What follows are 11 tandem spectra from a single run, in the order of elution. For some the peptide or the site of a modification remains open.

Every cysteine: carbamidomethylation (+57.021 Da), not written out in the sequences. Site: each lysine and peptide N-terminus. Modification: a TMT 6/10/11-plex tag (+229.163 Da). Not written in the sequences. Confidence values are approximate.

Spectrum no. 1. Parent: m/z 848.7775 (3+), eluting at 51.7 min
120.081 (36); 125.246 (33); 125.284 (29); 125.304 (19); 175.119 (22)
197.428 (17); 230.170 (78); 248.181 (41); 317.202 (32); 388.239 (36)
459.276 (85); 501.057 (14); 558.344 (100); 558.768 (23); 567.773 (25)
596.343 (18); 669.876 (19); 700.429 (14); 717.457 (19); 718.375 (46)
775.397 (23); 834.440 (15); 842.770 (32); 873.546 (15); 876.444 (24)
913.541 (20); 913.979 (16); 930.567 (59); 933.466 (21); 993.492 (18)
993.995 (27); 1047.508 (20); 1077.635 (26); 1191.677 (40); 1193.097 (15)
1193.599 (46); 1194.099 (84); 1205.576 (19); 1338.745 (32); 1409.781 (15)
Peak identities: 175.12 [y1 +R]; 717.46 [y4 +ANK]; 873.55 [y6 +GV]; 930.57 [y7 +G]; 1077.64 [y8 +F]; 1191.68 [y9 +N]; 596.34 [y9++]; 1338.75 [y10 +F]; 669.88 [y10++]; 1409.78 [y11 +A]; 834.44 [y14++ +GNS]; 993.49 [y17++ +CGT]; 317.20 [b1 +S]; 388.24 [b2 +A]; 459.28 [b3 +A]; 558.34 [b4 +V]; 718.38 [b5 +C]; 775.40 [b6 +G]; 876.44 [b7 +T]; 933.47 [b8 +G]; 1047.51 [b9 +N]; 1205.58 [b11 +SA]; 700.43 [y4-NH3]; 913.54 [y7-NH3]; 842.77 [precursor-NH3+++]; 120.08 [immonium F]; 230.17 [cleaved tag]; 994.00 [y17++ isotope]
Rank 1: SAAVCGTGNSAFNFGGVANKR selected as M+1 - 99%

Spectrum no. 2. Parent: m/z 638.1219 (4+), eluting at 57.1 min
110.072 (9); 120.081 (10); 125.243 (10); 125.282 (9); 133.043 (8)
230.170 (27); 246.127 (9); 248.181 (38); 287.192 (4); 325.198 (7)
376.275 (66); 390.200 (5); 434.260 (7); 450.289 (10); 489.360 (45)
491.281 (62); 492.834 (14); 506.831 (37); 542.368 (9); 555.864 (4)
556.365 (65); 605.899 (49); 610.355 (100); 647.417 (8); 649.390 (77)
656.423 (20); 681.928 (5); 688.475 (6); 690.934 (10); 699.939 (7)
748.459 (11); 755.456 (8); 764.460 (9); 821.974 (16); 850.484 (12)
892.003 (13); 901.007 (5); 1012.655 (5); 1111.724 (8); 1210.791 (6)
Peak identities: 376.28 [y1 +K]; 489.36 [y2 +L]; 649.39 [y3 +C]; 325.20 [y3++]; 748.46 [y4 +V]; 688.48 [b2 +TK]; 450.29 [b4++ +PN]; 1012.66 [b5 +L]; 506.83 [b5++]; 1111.72 [b6 +V]; 556.37 [b6++]; 1210.79 [b7 +V]; 605.90 [b7++]; 656.42 [b8++ +T]; 699.94 [b9++ +S]; 764.46 [b10++ +E]; 821.97 [b11++ +D]; 850.48 [b12++ +G]; 901.01 [b13++ +T]; 647.42 [b8-H2O++]; 690.93 [b9-H2O++]; 755.46 [b10-H2O++]; 892.00 [b13-H2O++]; 133.04 [immonium C(cam)]; 230.17 [cleaved tag]
Rank 1: TKPNLVVTSEDGTVCLK selected as M+1 - 99%

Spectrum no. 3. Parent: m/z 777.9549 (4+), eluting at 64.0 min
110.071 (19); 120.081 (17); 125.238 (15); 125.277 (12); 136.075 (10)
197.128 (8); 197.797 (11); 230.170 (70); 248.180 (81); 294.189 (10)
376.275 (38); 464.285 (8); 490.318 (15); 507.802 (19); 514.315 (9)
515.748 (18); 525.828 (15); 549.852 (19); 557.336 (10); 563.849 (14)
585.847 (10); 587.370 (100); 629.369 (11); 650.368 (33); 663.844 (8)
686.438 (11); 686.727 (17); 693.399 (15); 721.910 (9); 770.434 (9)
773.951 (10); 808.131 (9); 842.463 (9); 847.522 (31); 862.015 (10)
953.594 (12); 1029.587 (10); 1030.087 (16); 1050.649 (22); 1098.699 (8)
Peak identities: 376.28 [y1 +K]; 490.32 [y2 +N]; 587.37 [y3 +P]; 294.19 [y3++]; 686.44 [y4 +V]; 953.59 [y7 +PGL]; 1050.65 [y8 +P]; 525.83 [y8++]; 862.02 [y13++]; 514.32 [b8++]; 563.85 [b9++ +V]; 629.37 [b10++ +M]; 693.40 [b11++ +Q]; 721.91 [b12++ +G]; 1029.59 [b16++]; 686.73 [b16+++]; 770.43 [b19+++ +PPG]; 808.13 [b20+++ +L]; 197.13 [int VP]; 464.29 [int PPGLV]; 120.08 [immonium F]; 230.17 [cleaved tag]; 1030.09 [b16++ isotope]
Rank 1: LRPGFLGGVMQGSGNKPPGLVPNK selected as M+1 - 75%; LRPGFLGGVMQGSGN(deam)KPPGLVPNK - 20%
A deamidated peptide is hard to tell from a heavier isotope of the unmodified one.

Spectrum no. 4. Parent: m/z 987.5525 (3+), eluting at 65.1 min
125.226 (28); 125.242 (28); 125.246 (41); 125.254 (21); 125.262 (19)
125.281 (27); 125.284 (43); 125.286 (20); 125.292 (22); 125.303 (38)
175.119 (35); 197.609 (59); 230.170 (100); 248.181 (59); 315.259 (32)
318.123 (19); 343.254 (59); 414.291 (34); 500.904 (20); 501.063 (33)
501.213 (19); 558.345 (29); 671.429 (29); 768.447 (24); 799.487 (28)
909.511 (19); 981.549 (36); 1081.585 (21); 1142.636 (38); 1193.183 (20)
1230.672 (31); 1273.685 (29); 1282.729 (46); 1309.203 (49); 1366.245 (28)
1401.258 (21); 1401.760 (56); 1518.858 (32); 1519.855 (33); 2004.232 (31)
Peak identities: 175.12 [y1 +R]; 1282.73 [y11]; 768.45 [y13++ +PR]; 909.51 [y16++ +PGQ]; 1273.69 [y23++]; 1309.20 [y24++ +A]; 343.25 [b1 +L]; 414.29 [b2 +A]; 558.35 [b4 +SG]; 671.43 [b5 +L]; 799.49 [b6 +Q]; 1142.64 [b9 +TQN]; 318.12 [y2-NH3]; 1518.86 [y13-NH3]; 315.26 [a1]; 981.55 [precursor-NH3+++]; 230.17 [cleaved tag]; 1519.86 [y13-NH3 isotope]
Rank 1: LASGLQTQNPGQPRPVLVQVAQLCR selected as M+1 - 90%

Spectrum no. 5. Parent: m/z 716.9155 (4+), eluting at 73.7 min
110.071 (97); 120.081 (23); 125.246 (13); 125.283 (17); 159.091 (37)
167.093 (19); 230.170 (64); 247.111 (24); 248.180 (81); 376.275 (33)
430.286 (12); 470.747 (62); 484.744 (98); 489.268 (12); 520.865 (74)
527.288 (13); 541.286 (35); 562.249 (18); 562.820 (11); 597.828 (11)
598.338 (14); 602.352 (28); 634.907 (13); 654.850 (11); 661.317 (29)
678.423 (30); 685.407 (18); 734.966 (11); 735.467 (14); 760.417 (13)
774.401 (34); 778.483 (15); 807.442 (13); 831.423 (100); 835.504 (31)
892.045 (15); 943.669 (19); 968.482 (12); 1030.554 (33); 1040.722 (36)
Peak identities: 376.28 [y1 +K]; 943.67 [y4 +PIK]; 1040.72 [y5 +P]; 520.87 [y5++]; 634.91 [y8++ +GGN]; 678.42 [y9++ +S]; 734.97 [y10++ +L]; 778.48 [y11++ +S]; 835.50 [y12++ +N]; 892.05 [y13++ +I]; 562.25 [b3 +DGC]; 661.32 [b4 +V]; 774.40 [b5 +L]; 831.42 [b6 +G]; 968.48 [b7 +H]; 484.74 [b7++]; 541.29 [b8++ +L]; 597.83 [b9++ +I]; 654.85 [b10++ +N]; 110.07 [immonium H]; 230.17 [cleaved tag]; 735.47 [y10++ isotope]
Rank 1: DGCVLGHLINSLSGGNPPIKK selected as M+1 - 99%

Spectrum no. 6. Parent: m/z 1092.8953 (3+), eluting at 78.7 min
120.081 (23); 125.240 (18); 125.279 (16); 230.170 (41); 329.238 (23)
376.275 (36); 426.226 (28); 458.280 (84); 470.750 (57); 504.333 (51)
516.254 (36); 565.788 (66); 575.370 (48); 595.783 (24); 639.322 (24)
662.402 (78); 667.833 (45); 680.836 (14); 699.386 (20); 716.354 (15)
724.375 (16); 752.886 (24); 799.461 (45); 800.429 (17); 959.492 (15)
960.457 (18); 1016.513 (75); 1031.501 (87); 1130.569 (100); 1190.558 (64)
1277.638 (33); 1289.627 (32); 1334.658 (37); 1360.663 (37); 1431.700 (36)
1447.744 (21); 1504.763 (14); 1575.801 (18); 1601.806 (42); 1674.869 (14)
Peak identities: nothing assigned
Rank 1: no peptide assigned

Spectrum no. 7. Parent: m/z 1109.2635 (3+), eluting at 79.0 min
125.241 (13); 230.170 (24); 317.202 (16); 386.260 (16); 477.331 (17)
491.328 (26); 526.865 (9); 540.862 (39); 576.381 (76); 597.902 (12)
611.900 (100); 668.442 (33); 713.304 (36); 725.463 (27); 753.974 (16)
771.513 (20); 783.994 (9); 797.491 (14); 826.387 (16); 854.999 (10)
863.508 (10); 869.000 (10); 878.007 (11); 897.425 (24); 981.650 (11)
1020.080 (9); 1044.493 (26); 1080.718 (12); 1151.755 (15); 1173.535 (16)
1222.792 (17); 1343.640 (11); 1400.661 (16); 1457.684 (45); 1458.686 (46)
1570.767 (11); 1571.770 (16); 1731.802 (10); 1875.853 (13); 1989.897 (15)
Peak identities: 713.30 [y5]; 826.39 [y6 +I]; 897.43 [y7 +A]; 1044.49 [y8 +F]; 1173.54 [y9 +E]; 1343.64 [y11 +GL]; 1400.66 [y12 +G]; 1457.68 [y13 +G]; 1570.77 [y14 +L]; 317.20 [b1 +S]; 771.51 [b3 +PK]; 386.26 [b3++]; 981.65 [b5 +PI]; 491.33 [b5++]; 1080.72 [b6 +V]; 540.86 [b6++]; 1151.76 [b7 +A]; 576.38 [b7++]; 1222.79 [b8 +A]; 611.90 [b8++]; 668.44 [b9++ +I]; 725.46 [b10++ +N]; 753.97 [b11++ +G]; 797.49 [b12++ +S]; 869.00 [b13-NH3++]; 230.17 [cleaved tag]; 1458.69 [y13 isotope]; 1571.77 [y14 isotope]
Rank 1: SPKPIVAAINGSCLGGGLEFAISCQYR selected as M+2 - 99%

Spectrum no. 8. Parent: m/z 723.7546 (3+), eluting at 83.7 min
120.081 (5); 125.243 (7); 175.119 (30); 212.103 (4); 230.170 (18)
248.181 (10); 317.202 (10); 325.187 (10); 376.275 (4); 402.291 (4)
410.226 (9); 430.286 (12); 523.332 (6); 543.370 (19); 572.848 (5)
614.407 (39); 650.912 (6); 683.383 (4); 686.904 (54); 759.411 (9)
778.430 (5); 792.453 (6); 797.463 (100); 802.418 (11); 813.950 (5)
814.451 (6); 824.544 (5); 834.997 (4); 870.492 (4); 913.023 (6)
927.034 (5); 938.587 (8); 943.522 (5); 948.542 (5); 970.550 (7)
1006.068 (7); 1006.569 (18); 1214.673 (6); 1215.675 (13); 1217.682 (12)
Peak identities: 175.12 [y1 +R]; 797.46 [y7]; 778.43 [y14++]; 813.95 [y15++ +A]; 870.49 [y16++ +L]; 927.03 [y17++ +L]; 317.20 [b1 +S]; 430.29 [b2 +L]; 543.37 [b3 +L]; 614.41 [b4 +A]; 824.54 [b6 +PL]; 938.59 [b7 +N]; 683.38 [y6-NH3]; 402.29 [a2]; 212.10 [int PN]; 325.19 [int PLN]; 230.17 [cleaved tag]; 814.45 [y15++ isotope]
Rank 1: SLLAPLNLAIDPNIQAVR with a sodium ion in place of a proton (+21.982 Da) (unlocalised) - 40%

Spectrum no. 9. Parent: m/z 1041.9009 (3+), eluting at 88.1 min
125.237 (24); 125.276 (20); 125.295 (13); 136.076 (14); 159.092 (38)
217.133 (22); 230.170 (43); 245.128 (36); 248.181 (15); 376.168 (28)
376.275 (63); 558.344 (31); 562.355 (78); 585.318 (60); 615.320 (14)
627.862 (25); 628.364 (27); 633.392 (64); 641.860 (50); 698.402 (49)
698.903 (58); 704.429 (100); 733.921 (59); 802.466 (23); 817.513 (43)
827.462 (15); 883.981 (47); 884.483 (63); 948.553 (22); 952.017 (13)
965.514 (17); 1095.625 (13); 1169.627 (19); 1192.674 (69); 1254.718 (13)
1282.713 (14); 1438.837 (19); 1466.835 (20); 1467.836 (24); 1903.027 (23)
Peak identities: 376.28 [y1 +K]; 562.36 [y2 +W]; 633.39 [y3 +A]; 704.43 [y4 +A]; 817.51 [y5 +I]; 948.55 [y6 +M]; 1095.63 [y7 +F]; 1192.67 [y8 +P]; 1169.63 [b9]; 585.32 [b9++]; 1282.71 [b10 +I]; 641.86 [b10++]; 698.40 [b11++ +L]; 1466.84 [b12 +A]; 733.92 [b12++]; 883.98 [b14++ +WN]; 965.51 [b15++ +Y]; 1254.72 [a10]; 1438.84 [a12]; 217.13 [int PF-CO]; 245.13 [int PF]; 376.17 [int PFM]; 136.08 [immonium Y]; 159.09 [immonium W]; 230.17 [cleaved tag]; 698.90 [b11++ isotope]; 884.48 [b14++ isotope]; 1467.84 [b12 isotope]
Rank 1: REPLGVCAGILAWNYPFMIAAWK selected as M+2 - 99%

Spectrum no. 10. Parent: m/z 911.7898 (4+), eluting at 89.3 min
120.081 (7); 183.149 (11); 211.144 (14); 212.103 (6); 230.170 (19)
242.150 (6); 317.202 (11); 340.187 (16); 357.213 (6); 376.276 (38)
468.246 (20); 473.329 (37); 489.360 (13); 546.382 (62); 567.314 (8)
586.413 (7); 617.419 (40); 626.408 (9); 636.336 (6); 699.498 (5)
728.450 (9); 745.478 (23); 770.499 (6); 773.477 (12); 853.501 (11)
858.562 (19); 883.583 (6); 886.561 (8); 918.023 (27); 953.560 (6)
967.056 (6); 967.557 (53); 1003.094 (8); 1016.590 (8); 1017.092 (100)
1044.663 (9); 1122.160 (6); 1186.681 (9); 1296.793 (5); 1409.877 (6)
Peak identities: 376.28 [y1 +K]; 489.36 [y2 +L]; 546.38 [y3 +G]; 617.42 [y4 +A]; 745.48 [y5 +Q]; 858.56 [y6 +L]; 1044.66 [y8 +SV]; 317.20 [b1 +S]; 626.41 [b4 +PVL]; 773.48 [b5 +F]; 886.56 [b6 +I]; 853.50 [b11++]; 918.02 [b12++ +E]; 967.56 [b13++ +V]; 1017.09 [b14++ +V]; 1122.16 [b16++ +PL]; 1186.68 [b17++ +E]; 728.45 [y5-NH3]; 183.15 [int PL-CO]; 211.14 [int PL]; 242.15 [int LQ]; 340.19 [int PLE]; 468.25 [int PLEQ]; 567.31 [int PLEQV]; 120.08 [immonium F]; 230.17 [cleaved tag]
Rank 1: SPVLFIFAEKDEVVPLEQVSVLQAGLK selected as M+1 - 98%

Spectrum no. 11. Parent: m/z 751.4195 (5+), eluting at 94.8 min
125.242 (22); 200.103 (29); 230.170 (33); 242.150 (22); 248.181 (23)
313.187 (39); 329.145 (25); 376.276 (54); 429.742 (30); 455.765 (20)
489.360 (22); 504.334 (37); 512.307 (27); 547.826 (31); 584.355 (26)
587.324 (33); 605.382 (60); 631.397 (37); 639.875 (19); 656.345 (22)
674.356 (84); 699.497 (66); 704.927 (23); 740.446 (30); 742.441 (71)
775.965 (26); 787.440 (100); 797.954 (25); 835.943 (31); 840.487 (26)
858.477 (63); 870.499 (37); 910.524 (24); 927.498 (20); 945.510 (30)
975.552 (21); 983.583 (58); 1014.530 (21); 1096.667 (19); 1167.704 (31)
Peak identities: 376.28 [y1 +K]; 504.33 [y2 +Q]; 605.38 [y3 +T]; 742.44 [y4 +H]; 870.50 [y5 +Q]; 983.58 [y6 +L]; 1096.67 [y7 +I]; 1167.70 [y8 +A]; 584.36 [y8++]; 704.93 [y10++ +LQ]; 740.45 [y11++ +A]; 775.97 [y12++ +A]; 840.49 [y13++ +E]; 975.55 [y16++ +AAQ]; 587.32 [b3 +LED]; 674.36 [b4 +S]; 787.44 [b5 +L]; 858.48 [b6 +A]; 945.51 [b7 +S]; 639.88 [y9-NH3++]; 656.35 [b4-H2O]; 927.50 [b7-H2O]; 1014.53 [b8-H2O]; 200.10 [int QA]; 242.15 [int LQ]; 313.19 [int LQA]; 329.15 [int AQE]; 230.17 [cleaved tag]
Rank 1: LEDSLASSATATLQAIAAQEAALQAILQHTQK selected as M+2 - 98%

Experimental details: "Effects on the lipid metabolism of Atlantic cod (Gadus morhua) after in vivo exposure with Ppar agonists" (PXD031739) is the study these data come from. Sample organism: Gadus morhua. Conditions of this sample: material: liver. Digestion enzyme: trypsin. Fragment spectra were generated by HCD and measured on Q Exactive.